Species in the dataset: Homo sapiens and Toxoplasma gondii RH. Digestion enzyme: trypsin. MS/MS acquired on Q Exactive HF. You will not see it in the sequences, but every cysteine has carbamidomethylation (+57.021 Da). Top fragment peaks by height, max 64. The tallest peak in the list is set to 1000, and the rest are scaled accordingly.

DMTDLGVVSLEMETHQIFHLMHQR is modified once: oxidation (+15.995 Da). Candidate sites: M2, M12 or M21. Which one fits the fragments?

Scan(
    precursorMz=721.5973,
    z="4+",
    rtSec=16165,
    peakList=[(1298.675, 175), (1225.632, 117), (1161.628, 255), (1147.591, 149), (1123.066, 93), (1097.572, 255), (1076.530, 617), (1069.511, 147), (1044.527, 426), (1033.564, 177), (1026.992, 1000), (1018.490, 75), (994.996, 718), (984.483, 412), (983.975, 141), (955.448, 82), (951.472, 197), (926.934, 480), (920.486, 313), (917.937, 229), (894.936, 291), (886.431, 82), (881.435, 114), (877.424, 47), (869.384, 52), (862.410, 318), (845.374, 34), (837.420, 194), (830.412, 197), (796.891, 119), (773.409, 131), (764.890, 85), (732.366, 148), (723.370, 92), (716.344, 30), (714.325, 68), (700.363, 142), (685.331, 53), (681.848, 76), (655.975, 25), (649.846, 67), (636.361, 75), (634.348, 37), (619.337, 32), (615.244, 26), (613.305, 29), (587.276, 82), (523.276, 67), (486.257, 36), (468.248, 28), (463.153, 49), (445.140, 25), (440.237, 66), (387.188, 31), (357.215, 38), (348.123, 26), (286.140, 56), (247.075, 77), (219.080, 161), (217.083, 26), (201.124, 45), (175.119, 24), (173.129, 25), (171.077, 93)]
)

The modification resides on M21; written in full, DMTDLGVVSLEMETHQIFHLM[Oxidation]HQR. y6 at 837.420, y7 at 984.483 and y8 at 1097.572 can be explained by M21 but not by M12. Ion evidence (y14^2 at 926.934, y16^2 at 1026.992 and y17^2 at 1076.530) fits M21, not M2.

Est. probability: 0.99
Fragment annotation:
y16^2 1026.992
y16-CH4SO^2 994.996
y17^2 1076.530
y14^2 926.934
y17-CH4SO^2 1044.527
y7 984.483
y13^2 862.410
y7-CH4SO 920.486
y14-CH4SO^2 894.936
y8 1097.572
y9-CH4SO 1161.628
y14-H2O^2 917.937
y13-CH4SO^2 830.412
y6 837.420
y8-CH4SO 1033.564
a2 219.080
y11^2 732.366
y5 700.363
y12^2 796.891
y9 1225.632
y11-H2O^2 723.370
y12-CH4SO^2 764.890
y4 587.276
b2 247.075
y10^2 681.848
y16-NH3^2 1018.490
y5-CH4SO 636.361
b7-H2O 714.325
y4-CH4SO 523.276
y10-CH4SO^2 649.846
y3 440.237
int. DLG 286.140
b4 463.153
int. SL 201.124
int. TDLG 387.188
int. TD 217.083
b3 348.123
b6-H2O 615.244
int. SL-CO 173.129
y15^3 655.975
b4-H2O 445.140
y1 175.119